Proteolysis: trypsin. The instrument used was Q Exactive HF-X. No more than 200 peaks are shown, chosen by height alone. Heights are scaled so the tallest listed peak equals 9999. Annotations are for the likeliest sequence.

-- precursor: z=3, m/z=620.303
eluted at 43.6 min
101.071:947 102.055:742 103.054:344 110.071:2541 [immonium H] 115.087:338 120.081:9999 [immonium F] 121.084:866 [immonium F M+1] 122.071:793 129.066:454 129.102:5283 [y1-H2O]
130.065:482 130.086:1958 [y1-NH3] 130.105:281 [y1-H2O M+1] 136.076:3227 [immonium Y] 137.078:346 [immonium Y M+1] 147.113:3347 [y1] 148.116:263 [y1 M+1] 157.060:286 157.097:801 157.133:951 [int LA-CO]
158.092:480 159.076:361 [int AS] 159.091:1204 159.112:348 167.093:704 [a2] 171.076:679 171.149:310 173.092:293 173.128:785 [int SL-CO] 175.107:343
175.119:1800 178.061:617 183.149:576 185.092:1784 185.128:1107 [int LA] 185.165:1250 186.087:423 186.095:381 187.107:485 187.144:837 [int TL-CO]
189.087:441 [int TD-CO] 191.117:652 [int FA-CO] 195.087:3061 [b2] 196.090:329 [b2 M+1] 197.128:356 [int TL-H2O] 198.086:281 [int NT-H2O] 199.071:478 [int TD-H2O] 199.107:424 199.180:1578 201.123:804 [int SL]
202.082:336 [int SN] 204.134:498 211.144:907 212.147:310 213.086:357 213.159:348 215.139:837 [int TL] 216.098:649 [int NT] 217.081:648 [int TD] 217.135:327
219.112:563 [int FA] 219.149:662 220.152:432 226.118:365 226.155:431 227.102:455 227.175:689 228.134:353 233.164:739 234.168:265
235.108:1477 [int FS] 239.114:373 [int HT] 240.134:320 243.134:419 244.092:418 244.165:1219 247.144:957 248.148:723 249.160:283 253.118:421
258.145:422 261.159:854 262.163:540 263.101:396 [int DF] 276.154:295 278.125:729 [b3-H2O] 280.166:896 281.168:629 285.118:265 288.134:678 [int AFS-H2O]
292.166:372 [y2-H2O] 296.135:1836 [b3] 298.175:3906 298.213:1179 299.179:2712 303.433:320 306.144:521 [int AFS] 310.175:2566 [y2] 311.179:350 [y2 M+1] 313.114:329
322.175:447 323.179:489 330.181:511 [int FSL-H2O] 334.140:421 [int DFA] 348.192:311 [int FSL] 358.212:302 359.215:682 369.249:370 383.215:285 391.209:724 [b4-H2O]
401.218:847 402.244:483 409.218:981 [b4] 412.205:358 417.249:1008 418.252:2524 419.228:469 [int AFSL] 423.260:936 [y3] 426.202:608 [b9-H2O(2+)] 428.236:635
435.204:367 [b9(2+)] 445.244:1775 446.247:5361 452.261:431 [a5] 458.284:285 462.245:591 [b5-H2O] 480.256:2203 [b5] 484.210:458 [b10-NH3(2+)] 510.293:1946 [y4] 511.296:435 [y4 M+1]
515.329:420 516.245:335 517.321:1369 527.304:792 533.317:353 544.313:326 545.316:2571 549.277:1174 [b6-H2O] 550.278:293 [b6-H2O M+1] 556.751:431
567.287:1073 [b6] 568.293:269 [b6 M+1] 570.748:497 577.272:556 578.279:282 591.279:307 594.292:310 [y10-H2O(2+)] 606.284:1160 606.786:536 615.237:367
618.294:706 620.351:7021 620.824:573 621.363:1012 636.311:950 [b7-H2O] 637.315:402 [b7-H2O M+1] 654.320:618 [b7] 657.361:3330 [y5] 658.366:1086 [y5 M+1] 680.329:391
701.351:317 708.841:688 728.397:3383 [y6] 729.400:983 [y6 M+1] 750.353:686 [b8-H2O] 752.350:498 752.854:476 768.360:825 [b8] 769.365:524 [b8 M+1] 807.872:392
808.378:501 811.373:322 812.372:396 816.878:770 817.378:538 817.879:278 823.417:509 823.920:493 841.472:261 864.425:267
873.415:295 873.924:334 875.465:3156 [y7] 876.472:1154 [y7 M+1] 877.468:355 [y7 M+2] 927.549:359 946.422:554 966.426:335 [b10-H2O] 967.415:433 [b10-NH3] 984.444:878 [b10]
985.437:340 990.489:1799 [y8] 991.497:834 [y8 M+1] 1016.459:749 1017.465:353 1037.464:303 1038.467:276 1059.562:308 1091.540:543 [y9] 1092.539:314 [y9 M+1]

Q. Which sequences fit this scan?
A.
  GHTLASSNTDFAFSLYK [0.99]